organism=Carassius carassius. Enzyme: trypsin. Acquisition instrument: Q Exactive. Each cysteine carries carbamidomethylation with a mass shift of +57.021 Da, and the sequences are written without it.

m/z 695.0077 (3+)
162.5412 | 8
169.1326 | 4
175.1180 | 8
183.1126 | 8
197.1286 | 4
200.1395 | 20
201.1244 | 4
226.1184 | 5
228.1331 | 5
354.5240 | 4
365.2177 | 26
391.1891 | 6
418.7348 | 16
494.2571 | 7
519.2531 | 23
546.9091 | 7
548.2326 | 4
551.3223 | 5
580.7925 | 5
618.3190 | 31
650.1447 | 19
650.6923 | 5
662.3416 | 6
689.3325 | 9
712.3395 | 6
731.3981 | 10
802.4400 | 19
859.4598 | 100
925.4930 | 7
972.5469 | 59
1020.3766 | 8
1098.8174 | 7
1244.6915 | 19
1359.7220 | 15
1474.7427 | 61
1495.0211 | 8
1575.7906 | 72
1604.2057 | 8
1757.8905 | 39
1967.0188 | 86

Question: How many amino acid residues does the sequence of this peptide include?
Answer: Peptide length = 19 residues.

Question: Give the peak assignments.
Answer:
175.1180: y1
200.1395: a2
228.1331: b2
391.1891: y3
519.2531: y4
618.3190: y5
662.3416: prec-H3PO4^3
689.3325: prec-NH3^3
731.3981: y6
802.4400: y7
859.4598: y8
972.5469: y9
1244.6915: y12
1359.7220: y13
1474.7427: y14
1575.7906: y15
1757.8905: y17-H3PO4

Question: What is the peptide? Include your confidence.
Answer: QVS(ph)LTDDGSKLGALVQSER (0.85); or QVSLT(ph)DDGSKLGALVQSER (0.10)
The site of the modification is ambiguous.